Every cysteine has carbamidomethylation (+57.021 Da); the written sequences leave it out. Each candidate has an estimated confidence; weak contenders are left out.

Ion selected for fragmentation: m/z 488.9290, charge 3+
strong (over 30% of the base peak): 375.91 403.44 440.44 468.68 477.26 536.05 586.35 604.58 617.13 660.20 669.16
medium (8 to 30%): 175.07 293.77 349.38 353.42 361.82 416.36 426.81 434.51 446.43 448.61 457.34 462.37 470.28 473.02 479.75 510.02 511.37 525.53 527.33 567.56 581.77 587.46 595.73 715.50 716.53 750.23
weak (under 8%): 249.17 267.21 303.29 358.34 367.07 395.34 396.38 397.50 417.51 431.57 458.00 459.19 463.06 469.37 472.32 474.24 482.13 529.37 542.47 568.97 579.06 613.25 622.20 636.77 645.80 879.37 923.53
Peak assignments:
  440.44 b8(2+)
  604.58 y10(2+)
  536.05 y9(2+)
  586.35 y5
  403.44 y10(3+)
  669.16 y11(2+)
  375.91 b7(2+)
  468.68 b9(2+)
  349.38 y6-18(2+)
  715.50 y6
  426.81 y7(2+)
  416.36 y3
  446.43 y11(3+)
  470.28 y12(3+)
  750.23 b7
  462.37 y8(2+)
  293.77 y5(2+) or b8(3+)
  525.53 b10(2+)
  175.07 y1
  511.37 y4-18
  581.77 b11(2+)
  587.46 y5 M+1
  716.53 y6 M+1
  613.25 b6
  879.37 b8
  358.34 y6(2+)
  303.29 y2
  395.34 b4
  923.53 y8
  529.37 y4
  645.80 b12(2+)
Peptide matches:
1. GAEHFAHEGLLKR	very strong, 99%
PTMs: none
Formula: C65H101N21O18
Calculated monoisotopic mass: 1463.7633 Da
Mass error: +1.2 ppm
Explained intensity: 64%
Protein: Acetate CoA-transferase YdiF (ydiF, A0A136WE04)
Protein positions: 68-80
Species: Anaerotignum neopropionicum

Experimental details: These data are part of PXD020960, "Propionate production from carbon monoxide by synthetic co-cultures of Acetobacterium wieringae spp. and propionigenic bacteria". Species in the dataset: Acetobacterium wieringae and Anaerotignum neopropionicum DSM 3847. The sample: strain: Acetobacterium wieringae strain JM + Anaerotignum neopropionicum DSM 3847; material: cell pellet; treatment: carbon monoxide with 20 mM acetate; medium: basal medium with 1 mM formate, 0.1 g/L yeast extract, 20 mM acetate, CO/N2/CO2 (50:30:20) headspace; time: day 15; extract: SDS lysate, in-gel trypsin digest; fraction: gel slice 1. The digesting enzyme was trypsin. Spectra from LTQ Orbitrap, fragmentation method CID. MS2 resolution: low (0.5 m/z tolerance).